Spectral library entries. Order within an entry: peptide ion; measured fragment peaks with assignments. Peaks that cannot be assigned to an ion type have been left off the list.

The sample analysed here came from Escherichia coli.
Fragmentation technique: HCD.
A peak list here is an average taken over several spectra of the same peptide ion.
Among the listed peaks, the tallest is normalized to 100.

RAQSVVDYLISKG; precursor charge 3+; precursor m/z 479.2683
[136.076,100] [imm. Y] [173.128,9] [IS-28 internal] [187.108,9] [y2-17] [201.124,16] [IS internal] [204.134,24] [y2] [213.116,11] [b4-18^2]
[215.103,10] [VD internal] [251.102,21] [DY-28 internal] [279.096,17] [DY internal] [291.166,61] [y3] [356.204,12] [b3] [378.165,4] [VDY internal]
[392.182,9] [DYL internal] [404.250,34] [y4] [415.241,9] [a4] [425.225,24] [b4-18] [443.236,48] [b4] [514.309,27] [a5]
[517.333,16] [y5] [542.304,63] [b5] [613.377,6] [a6] [641.374,9] [b6] [680.397,14] [y6] [756.399,38] [b7]
[795.424,22] [y7] [894.491,10] [y8] [919.464,12] [b8]
Estimated confidence: confident

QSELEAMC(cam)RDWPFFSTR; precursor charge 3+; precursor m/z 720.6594
[159.092,45] [imm. W] [175.119,69] [y1] [198.087,45] [b2-18] [199.071,24] [b2-17] [216.098,20] [b2] [327.130,32] [b3-18]
[328.113,30] [b3-17] [363.199,17] [y3] [441.199,24] [b4-17] [510.266,34] [y4] [657.334,33] [y5] [686.318,25] [y10^2]
[714.656,79] [precursor-18^3] [751.834,32] [y11^2] [754.386,100] [y6] [787.354,83] [y12^2] [851.875,62] [y13^2] [908.418,36] [y14^2]
[940.466,50] [y7] [972.939,32] [y15^2] [973.440,47] [y15^2 isotope]
Estimated confidence: confident

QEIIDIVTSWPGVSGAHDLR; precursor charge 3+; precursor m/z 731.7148
[155.081,13] [PG internal] [159.092,69] [imm. W] [175.119,7] [y1] [201.123,10] [VT internal] [230.113,11] [a2] [241.081,4] [b2-17]
[254.150,4] [PGV internal] [258.108,21] [b2] [288.203,34] [y2] [328.187,3] [DIV internal] [341.182,2] [PGVS internal] [354.166,9] [b3-17]
[371.192,15] [b3] [467.250,3] [b4-17] [504.764,6] [y10^2] [581.293,9] [b5-18] [582.277,9] [b5-17] [599.303,7] [b5]
[668.346,10] [y6] [694.375,9] [b6-18] [695.368,3] [b6-18 isotope] [712.388,5] [b6] [755.378,26] [y7] [854.444,4] [y8]
[911.467,20] [y9] [981.529,2] [b9-18] [1008.521,100] [y10] [1194.596,7] [y11] [1281.626,5] [y12] [1382.678,6] [y13]
Estimated confidence: confident

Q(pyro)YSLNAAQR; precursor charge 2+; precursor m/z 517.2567
[136.076,18] [imm. Y] [158.093,6] [y1-17] [173.129,32] [SL-28 internal] [175.120,33] [y1] [201.124,8] [SL internal] [228.136,7] [LN internal]
[247.108,20] [a2] [275.104,11] [b2] [286.152,10] [y2-17] [303.179,16] [y2] [362.136,15] [b3] [374.216,34] [y3]
[445.254,51] [y4] [542.271,29] [y5-17] [559.297,100] [y5] [660.299,8] [b6] [672.382,14] [y6] [759.410,9] [y7]
Estimated confidence: confident

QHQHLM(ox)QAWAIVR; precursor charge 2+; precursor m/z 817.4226
[175.120,36] [y1] [248.116,25] [b2-18] [249.099,24] [b2-17] [266.127,30] [b2] [376.176,7] [b3-18] [377.160,14] [b3-17]
[394.185,17] [b3] [458.309,8] [y4] [514.218,17] [b4-17] [620.833,8] [y10^2] [627.303,10] [b5-17] [676.360,7] [y11-17^2]
[715.430,9] [y6] [753.396,12] [y12^2] [785.417,7] [precursor-64^2] [808.424,61] [precursor-18^2] [808.918,100] [precursor-17^2] [926.532,29] [y8-64]
[990.525,11] [y8] [1039.613,22] [y9-64] [1103.600,14] [y9] [1176.671,27] [y10-64] [1240.658,16] [y10] [1241.681,10] [y10 isotope]
[1304.736,11] [y11-64] [1368.721,10] [y11]
Estimated confidence: confident

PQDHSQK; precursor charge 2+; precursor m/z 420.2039
[101.071,25] [imm. Q] [110.071,41] [imm. H] [129.102,100] [y1-18] [130.087,52] [y1-17] [147.113,77] [y1] [198.124,26] [a2]
[216.098,17] [SQ internal] [225.099,37] [HS internal] [226.119,31] [b2] [239.607,16] [b4^2] [253.094,40] [DH internal] [257.162,19] [y2-18]
[258.145,29] [y2-17] [275.172,15] [y2] [322.116,14] [DHS-18 internal] [340.126,19] [DHS internal] [341.147,33] [b3] [353.158,15] [HSQ internal]
[362.204,42] [y3] [381.153,28] [QDH internal] [478.208,19] [b4] [481.254,16] [y4-18] [499.263,37] [y4] [547.228,15] [b5-18]
[565.240,18] [b5] [614.292,28] [y5] [724.341,20] [y6-18] [725.327,31] [y6-17] [742.350,28] [y6]
Estimated confidence: confident